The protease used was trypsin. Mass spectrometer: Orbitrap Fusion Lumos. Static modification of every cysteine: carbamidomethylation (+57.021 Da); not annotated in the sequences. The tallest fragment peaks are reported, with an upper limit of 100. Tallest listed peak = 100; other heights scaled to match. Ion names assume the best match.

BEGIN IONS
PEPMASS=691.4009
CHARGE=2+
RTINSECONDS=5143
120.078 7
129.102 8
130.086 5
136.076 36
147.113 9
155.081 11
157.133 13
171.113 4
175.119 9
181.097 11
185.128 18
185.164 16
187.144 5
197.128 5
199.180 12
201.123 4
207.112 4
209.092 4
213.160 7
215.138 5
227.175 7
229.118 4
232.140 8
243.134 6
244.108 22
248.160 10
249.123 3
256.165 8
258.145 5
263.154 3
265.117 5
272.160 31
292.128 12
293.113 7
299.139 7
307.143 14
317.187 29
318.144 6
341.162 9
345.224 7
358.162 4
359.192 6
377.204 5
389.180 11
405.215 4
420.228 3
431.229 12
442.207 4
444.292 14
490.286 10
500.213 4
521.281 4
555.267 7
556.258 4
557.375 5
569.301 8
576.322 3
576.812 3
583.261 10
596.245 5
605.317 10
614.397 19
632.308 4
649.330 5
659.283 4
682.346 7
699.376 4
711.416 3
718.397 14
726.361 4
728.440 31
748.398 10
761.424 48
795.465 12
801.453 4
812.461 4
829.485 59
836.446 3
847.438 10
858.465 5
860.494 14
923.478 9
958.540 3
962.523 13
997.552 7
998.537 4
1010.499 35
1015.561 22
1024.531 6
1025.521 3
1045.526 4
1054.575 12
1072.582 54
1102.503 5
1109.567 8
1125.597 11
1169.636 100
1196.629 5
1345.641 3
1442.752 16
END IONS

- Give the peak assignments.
  175.119 (y1), 232.140 (y2), 345.224 (y3), 444.292 (y4), 557.375 (y5), 614.397 (y6), 728.440 (y7), 829.485 (y8), 1015.561 (y9), 1072.582 (y10), 1169.636 (y11), 213.160 (b2), 711.416 (y7-NH3), 812.461 (y8-NH3), 997.552 (y9-H2O), 998.537 (y9-NH3), 1054.575 (y10-H2O), 576.322 (y11-H2O 2+), 576.812 (y11-NH3 2+), 185.164 (a2), 341.162 (internal PGW), 442.207 (internal PGWT)

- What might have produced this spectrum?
  IVPGWTNGIVIGR
Probability: 99%

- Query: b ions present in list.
  b2.